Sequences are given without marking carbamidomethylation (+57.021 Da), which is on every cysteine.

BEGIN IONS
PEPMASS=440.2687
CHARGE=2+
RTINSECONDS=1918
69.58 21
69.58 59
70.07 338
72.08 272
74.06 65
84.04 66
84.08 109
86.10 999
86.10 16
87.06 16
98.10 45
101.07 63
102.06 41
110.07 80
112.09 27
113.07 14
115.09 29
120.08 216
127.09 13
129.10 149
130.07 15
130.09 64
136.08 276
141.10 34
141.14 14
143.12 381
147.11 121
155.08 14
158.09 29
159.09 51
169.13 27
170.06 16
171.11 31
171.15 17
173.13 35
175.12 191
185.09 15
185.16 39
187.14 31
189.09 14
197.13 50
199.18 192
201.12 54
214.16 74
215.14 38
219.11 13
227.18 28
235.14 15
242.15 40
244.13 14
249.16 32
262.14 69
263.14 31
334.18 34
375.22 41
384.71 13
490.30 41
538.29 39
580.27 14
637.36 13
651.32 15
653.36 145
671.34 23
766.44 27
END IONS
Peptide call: LLYTTLR
Certainty: firm
Mods: none | Formula: C41H70N10O11 | Cleavages seen: 3 of 6 | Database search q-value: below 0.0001 | Taxon: Homo sapiens | Neutral mass: 878.523 Da | Residues whose order the peaks leave open: T4-L6
Labelled peaks: 86.10: imm(L/I), 136.08: imm(Y), 199.18: a2, 175.12: y1, 653.36: y5, 74.06: imm(T), 490.30: y4, 158.09: y1-17, 227.18: b2, 112.09: imm(R-17)

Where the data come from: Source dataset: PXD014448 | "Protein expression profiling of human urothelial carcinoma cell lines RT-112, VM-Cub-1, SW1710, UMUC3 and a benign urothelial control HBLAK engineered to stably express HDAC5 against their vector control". Sample species: Homo sapiens. The sample: strain: RT-112; material: cultured cells; genotype: HDAC5 overexpression (lentiviral); health: urothelial carcinoma; medium: DMEM GlutaMAX with 10% fetal calf serum. Proteins were cut into peptides with trypsin. The measurements used Q Exactive as the mass spectrometer and HCD for fragmentation.